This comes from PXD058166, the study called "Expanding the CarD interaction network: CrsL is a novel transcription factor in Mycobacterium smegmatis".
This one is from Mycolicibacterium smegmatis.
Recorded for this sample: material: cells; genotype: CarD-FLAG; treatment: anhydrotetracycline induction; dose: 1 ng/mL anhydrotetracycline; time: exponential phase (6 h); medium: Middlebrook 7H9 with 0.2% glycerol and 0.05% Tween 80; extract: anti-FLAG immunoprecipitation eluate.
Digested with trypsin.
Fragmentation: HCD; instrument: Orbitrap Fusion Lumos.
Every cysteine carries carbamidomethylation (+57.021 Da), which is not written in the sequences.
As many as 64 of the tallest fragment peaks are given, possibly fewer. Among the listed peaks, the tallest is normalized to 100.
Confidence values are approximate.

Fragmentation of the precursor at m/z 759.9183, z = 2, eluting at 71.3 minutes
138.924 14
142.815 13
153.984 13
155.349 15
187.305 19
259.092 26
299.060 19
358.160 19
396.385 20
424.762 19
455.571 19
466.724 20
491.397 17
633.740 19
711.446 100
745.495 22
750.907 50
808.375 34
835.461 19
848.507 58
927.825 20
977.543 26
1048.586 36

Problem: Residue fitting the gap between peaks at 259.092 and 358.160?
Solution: The step is 99.068; valine (V) has residue mass 99.068 and matches it.

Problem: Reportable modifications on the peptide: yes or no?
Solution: No reportable modification.

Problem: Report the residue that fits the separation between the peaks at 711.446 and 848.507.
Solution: The separation is 137.061, consistent with histidine (H) at residue mass 137.059.

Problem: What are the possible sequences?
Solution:
  EEVIAEHPVLLNR [secure, 99%]

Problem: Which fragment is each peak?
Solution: {"b2": 259.092, "b3": 358.160, "y7++": 424.762, "y6": 711.446, "precursor-H2O++": 750.907, "b7": 808.375, "y7": 848.507, "y8": 977.543, "y9": 1048.586}

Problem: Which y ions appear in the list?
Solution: y6, y7, y8 and y9.

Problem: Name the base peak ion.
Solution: m/z 711.446 is labelled y6, which refers to the last 6 residues (PVLLNR), charge 1+.